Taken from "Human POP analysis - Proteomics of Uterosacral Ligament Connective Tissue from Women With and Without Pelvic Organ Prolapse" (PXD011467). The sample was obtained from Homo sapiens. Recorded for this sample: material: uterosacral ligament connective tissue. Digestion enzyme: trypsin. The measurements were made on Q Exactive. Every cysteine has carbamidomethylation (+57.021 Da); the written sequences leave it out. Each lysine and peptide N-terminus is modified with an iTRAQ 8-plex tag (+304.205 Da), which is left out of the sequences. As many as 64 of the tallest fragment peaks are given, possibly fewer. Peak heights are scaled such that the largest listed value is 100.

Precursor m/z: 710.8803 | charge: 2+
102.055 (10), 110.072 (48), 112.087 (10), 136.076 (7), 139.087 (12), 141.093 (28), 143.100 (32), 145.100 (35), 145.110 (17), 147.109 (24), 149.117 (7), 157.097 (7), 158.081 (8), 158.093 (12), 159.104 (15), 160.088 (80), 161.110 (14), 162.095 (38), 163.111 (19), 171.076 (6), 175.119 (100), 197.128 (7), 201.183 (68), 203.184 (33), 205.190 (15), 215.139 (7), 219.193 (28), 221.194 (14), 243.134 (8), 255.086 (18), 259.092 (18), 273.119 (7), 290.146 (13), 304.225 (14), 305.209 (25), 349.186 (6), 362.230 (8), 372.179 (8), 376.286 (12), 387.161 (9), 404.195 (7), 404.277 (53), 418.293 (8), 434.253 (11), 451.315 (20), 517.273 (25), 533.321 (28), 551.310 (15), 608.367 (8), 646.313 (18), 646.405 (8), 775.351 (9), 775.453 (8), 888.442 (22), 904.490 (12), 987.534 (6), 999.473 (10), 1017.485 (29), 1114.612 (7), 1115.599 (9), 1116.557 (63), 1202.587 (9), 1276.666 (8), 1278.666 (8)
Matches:
  VELQ(deam)ELNDR: almost certain
Formula: C53[13C]7H101N16[15N]O22
Error: -3.6 ppm
Bonds covered: 8 of 8
Precursor neutral mass: 1419.746 Da
Order not fixed by the main ion series: none
Labelled peaks: 102.055 is imm. E, 112.087 is imm. R-NH3, 158.093 is y1-NH3+, 175.119 is y1+, 273.119 is y2-NH3+, 290.146 is y2+, 372.179 is internal ELQ(deam), 376.286 is a1+, 387.161 is y3-NH3+, 404.195 is y3+, 404.277 is b1+, 517.273 is y4+, 533.321 is b2+, 646.313 is y5+, 646.405 is b3+, 775.351 is y6+, 775.453 is b4+, 888.442 is y7+, 904.490 is b5+, 999.473 is y8-H2O+, 1017.485 is y8+, 1114.612 is b7-NH3+